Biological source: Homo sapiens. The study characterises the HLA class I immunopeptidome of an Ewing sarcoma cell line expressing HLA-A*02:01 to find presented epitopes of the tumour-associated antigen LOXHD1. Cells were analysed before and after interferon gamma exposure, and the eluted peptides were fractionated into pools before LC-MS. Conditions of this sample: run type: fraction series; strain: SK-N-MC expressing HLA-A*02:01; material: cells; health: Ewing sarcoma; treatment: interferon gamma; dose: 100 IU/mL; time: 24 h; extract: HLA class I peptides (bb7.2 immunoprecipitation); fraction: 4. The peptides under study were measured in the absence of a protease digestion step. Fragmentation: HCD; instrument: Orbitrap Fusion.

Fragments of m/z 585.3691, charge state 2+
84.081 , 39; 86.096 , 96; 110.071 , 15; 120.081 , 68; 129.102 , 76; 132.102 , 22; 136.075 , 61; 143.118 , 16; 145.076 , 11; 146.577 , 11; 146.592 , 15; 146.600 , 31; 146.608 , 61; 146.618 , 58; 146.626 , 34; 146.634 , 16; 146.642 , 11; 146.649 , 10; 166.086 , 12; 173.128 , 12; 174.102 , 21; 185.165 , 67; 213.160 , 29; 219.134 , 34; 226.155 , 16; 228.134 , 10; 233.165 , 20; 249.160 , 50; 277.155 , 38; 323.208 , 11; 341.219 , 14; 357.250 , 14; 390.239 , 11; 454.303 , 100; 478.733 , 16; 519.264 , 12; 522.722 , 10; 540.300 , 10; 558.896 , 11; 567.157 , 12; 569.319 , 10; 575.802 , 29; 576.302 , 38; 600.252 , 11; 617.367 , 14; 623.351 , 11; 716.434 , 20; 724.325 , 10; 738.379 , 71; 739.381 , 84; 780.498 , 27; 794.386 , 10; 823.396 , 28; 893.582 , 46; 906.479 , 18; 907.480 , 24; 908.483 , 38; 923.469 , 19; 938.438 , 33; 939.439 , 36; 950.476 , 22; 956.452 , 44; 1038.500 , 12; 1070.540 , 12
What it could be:
1. YLIVQVPPKI: almost certain, 99%
Elemental formula: C58H96N12O13 | Precursor mass error: +1.4 ppm | Matched intensity: 30% | Bond coverage: 7 of 9 | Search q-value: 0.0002 | Source protein: Limbic system-associated membrane protein (LSAMP, Q13449) | Residues: 125-134 | Neutral mass: 1168.724 Da
Assignments: 84.081 (imm(K-NH3)) | 86.096 (imm(L/I)) | 132.102 (y1) | 136.075 (imm(Y)) | 249.160 (a2) | 277.155 (b2) | 323.208 (int. PPK) | 341.219 (y6++) | 357.250 (y3) | 390.239 (b3) | 454.303 (y4) | 617.367 (b5) | 716.434 (b6) | 780.498 (y7) | 893.582 (y8)